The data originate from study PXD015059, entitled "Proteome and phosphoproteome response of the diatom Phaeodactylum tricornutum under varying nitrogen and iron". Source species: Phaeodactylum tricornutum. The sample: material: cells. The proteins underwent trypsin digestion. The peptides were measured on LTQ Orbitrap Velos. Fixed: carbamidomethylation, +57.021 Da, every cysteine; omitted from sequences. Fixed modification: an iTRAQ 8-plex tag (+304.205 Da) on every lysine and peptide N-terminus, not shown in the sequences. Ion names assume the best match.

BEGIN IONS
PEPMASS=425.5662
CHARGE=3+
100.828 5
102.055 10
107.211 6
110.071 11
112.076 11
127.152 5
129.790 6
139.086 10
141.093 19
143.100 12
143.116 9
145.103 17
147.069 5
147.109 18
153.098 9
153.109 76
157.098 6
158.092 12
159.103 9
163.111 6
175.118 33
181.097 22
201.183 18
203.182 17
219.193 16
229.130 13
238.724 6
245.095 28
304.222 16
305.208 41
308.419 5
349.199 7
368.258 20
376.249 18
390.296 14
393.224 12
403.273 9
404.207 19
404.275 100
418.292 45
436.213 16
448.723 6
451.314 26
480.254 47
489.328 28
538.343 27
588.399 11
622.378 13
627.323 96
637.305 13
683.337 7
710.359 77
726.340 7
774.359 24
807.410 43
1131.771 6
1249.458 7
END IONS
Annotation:
- b(1), 404.275
- y(5), 627.323
- y(6)-64, 710.359
- y(4), 480.254
- y(7)-64, 807.410
- y(1), 175.118
- y(6), 774.359
- y(7)-64^2+, 404.207
- y(7)^2+, 436.213
- y(2)-17, 229.130
- y(1)-17, 158.092
- y(3), 393.224
Hits: {"VPM[Oxidation]FSFAR": "99%"}
Calculated monoisotopic mass: 1273.6796 Da; Mass error: -2.2 ppm; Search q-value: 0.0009; Protein: Carbamoyl phosphate synthase arginine-specific large chain (PHATRDRAFT_24195, B7GEG8); Protein positions: 1263-1270; Neutral mass: 1273.677 Da; Residues whose order the peaks leave open: F6-A7